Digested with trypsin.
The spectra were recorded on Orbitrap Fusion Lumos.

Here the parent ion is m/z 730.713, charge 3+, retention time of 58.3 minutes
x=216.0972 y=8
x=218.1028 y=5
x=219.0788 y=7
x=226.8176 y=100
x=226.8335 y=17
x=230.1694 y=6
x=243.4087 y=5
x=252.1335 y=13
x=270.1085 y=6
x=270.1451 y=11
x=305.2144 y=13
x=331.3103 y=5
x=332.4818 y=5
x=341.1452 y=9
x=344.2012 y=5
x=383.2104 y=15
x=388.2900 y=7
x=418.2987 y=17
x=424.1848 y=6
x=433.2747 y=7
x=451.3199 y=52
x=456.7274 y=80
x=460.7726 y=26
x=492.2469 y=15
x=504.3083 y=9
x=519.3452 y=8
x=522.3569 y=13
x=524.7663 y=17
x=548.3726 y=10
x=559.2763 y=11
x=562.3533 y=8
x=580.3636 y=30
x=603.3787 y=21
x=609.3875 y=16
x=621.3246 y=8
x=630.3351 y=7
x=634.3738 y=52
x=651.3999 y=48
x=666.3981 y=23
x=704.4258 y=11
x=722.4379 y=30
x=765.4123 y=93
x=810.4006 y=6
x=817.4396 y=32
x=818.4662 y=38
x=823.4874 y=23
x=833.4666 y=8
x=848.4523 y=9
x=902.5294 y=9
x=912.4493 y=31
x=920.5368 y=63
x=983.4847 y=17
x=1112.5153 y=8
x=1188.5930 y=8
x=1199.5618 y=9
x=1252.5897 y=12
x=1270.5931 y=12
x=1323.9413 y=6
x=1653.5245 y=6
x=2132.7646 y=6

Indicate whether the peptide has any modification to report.
Yes, a TMTpro tag on the N-terminus, oxidation on M5 and a TMTpro tag on K15.

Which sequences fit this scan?
(+304.21)-ITDMM(+15.99)AESAPTAAEK(+304.21)
P(correct): 99%

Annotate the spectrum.
- int M(+15.99)A, 219.0788
- int APT-H2O, 252.1335
- int APT, 270.1451
- whole tag, 305.2144
- b1+, 418.2987
- y1+, 451.3199
- y6++, 460.7726
- b2+, 519.3452
- y2-H2O+, 562.3533
- y2+, 580.3636
- b3+, 634.3738
- y3+, 651.3999
- y4-H2O+, 704.4258
- y4+, 722.4379
- b4+, 765.4123
- y5+, 823.4874
- b5-CH4SO+, 848.4523
- y6-H2O+, 902.5294
- b5+, 912.4493
- y6+, 920.5368
- b6+, 983.4847
- b8+, 1199.5618
- b9-H2O+, 1252.5897
- b9+, 1270.5931

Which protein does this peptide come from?
Flagellar motor switch protein FliG C-terminal domain-containing protein (B9G79_14110, A0A1Z3NB04), residues 103 to 117.

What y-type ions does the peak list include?
y1, y2, y3, y4, y5 and y6.